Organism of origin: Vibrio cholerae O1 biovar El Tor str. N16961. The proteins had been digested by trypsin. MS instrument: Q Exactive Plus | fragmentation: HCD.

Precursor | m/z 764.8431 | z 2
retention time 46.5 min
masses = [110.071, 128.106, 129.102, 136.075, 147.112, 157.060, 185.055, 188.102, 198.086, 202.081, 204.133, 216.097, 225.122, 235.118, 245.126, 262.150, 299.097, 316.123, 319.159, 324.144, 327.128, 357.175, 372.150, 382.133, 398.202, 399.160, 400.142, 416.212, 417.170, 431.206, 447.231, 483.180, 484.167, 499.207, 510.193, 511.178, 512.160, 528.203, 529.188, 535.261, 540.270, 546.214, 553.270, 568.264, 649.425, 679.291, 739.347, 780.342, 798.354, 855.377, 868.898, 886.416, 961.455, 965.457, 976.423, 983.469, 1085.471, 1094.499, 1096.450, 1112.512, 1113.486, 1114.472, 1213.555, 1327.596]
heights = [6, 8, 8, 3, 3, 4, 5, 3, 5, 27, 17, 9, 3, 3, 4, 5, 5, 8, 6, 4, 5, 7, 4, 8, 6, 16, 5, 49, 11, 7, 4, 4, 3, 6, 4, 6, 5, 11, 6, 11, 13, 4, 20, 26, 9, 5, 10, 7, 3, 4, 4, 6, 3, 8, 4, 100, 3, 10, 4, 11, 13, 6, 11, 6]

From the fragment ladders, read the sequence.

The uncharged mass of the precursor at m/z 764.8431 (2+) is 1527.672 Da.

y series, read from the C-terminus, starting from water plus a proton (19.018):
y1 147.112: +128.094 = K
y2 204.133: +57.021 = G
y3 319.159: +115.026 = D
y4 416.212: +97.053 = P
y5 553.270: +137.058 = H
y6 739.347: +186.077 = W
y7 886.416: +147.069 = F
y8 983.469: +97.053 = P
y9 1112.512: +129.043 = E
y10 1213.555: +101.043 = T
y11 1327.596: +114.041 = N
Spacing between the final y ion and MH+: 201.08 = a mass that would fit N + S

b ladder as read from the N-terminus, with a proton (1.007) as the base:
b2 202.081: +201.074 = a mass that would fit N + S
b3 316.123: +114.042 = N
b4 417.170: +101.047 = T
b5 546.214: +129.044 = E

Together the steps give (201.074 Da)NTEPFWHPDGK, with each open stretch written as its mass.

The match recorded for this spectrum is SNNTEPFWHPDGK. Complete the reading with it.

201.074: SN, 201.075 by calculation
Total: 1527.674 Da calculated, 1527.672 Da from the precursor.

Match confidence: 99%
Fragment assignments:
110.071 immonium H
129.102 y1-H2O
147.112 y1
185.055 b2-NH3
188.102 internal NT-CO
198.086 internal NT-H2O
202.081 b2
204.133 y2
216.097 internal NT
235.118 internal HP
245.126 internal PF
299.097 b3-NH3
316.123 b3
319.159 y3
324.144 internal WH
398.202 y4-H2O
399.160 b4-H2O
400.142 b4-NH3
416.212 y4
417.170 b4
431.206 internal PFW
528.203 b5-H2O
529.188 b5-NH3
535.261 y5-H2O
546.214 b5
553.270 y5
568.264 internal PFWH
739.347 y6
780.342 internal PFWHPD
886.416 y7
965.457 y8-H2O
983.469 y8
1094.499 y9-H2O
1096.450 b9-NH3
1112.512 y9
1213.555 y10
1327.596 y11